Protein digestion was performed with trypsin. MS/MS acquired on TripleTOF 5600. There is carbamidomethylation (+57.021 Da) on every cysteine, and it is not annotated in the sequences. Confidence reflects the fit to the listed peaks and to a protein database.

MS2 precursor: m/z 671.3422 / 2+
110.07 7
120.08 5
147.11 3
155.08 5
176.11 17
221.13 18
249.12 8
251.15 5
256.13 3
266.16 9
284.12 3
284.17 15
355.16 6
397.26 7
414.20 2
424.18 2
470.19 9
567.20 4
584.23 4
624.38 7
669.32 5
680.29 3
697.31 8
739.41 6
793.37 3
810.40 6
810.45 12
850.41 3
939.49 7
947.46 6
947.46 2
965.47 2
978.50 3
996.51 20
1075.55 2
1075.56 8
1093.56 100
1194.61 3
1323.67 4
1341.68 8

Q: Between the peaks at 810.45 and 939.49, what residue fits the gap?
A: A gap of 129.04 fits glutamate (E), residue mass 129.04.

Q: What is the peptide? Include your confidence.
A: FTPGEADNILHK, 99%

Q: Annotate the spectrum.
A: 110.07 is immonium H, 120.08 is immonium F, 147.11 is y1, 155.08 is int. PG, 221.13 is a2, 249.12 is b2, 251.15 is int. LH, 256.13 is int. TPG, 266.16 is y2-H2O, 284.12 is int. PGE, 284.17 is y2, 355.16 is int. PGEA, 397.26 is y3, 414.20 is int. ADNI, 470.19 is int. PGEAD, 584.23 is int. PGEADN, 624.38 is y5, 739.41 is y6, 810.45 is y7, 939.49 is y8, 978.50 is y9-H2O, 996.51 is y9, 1075.55 is y10-H2O, 1093.56 is y10, 1194.61 is y11, 1341.68 is p

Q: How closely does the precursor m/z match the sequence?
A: The computed m/z is 671.3435; the error is therefore -1.9 ppm.

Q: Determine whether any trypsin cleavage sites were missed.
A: No missed sites.

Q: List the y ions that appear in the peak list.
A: y1, y2, y3, y5, y6, y7, y8, y9, y10 and y11.